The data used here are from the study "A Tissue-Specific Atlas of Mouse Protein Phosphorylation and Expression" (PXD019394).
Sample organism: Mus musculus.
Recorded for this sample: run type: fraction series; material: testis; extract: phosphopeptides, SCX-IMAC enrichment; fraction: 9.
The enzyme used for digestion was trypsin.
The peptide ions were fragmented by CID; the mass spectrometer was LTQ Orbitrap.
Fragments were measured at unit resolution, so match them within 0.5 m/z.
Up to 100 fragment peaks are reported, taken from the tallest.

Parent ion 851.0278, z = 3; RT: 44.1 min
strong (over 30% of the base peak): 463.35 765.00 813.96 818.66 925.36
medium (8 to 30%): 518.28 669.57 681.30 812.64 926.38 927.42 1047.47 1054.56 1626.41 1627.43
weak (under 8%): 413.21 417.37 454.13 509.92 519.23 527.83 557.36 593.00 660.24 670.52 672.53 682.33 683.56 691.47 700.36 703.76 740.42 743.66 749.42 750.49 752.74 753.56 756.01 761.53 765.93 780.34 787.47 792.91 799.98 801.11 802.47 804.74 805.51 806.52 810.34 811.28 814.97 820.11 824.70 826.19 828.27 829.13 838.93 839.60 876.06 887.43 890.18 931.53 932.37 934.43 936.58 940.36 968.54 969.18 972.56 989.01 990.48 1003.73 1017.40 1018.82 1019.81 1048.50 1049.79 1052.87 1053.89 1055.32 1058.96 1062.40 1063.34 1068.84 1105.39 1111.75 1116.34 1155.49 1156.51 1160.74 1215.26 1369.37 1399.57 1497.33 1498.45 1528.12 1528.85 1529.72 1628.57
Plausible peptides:
1. LKSVEDEMDS[Phospho]PGEEPFYTGQGR: 0.99
Modifications: phosphorylation on S10
Theoretical neutral mass: 2550.0622 Da
Intensity explained: 66%
Bonds covered: 13 of 21
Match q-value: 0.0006
Protein: Nuclear factor 1 A-type (Nfia, Q02780)
Order not shown by the fragments: L1-K2, S3-V4, M8-D9, P11-E13, G19-R22
What each peak is: 417.37 -> y4, 518.28 -> y5, 681.30 -> y6, 828.27 -> y7, 925.36 -> y8, 463.35 -> y8++, 1054.56 -> y9, 669.57 -> y12++, 876.06 -> y15++, 940.36 -> y16++, 1062.40 -> y18++, 1155.49 -> y20++, 557.36 -> b5, 1047.47 -> b9, 749.42 -> b13++, 1626.41 -> b14, 813.96 -> b14++, 1017.40 -> b17++, 761.53 -> y14-H3PO4++, 1399.57 -> b13-H3PO4, 700.36 -> b13-H3PO4++, 765.00 -> b14-H3PO4++, 968.54 -> b17-H3PO4++, 818.66 -> parent-H3PO4+++, 519.23 -> y5 13C, 682.33 -> y6 13C, 926.38 -> y8 13C, 1048.50 -> b9 13C, 1627.43 -> b14 13C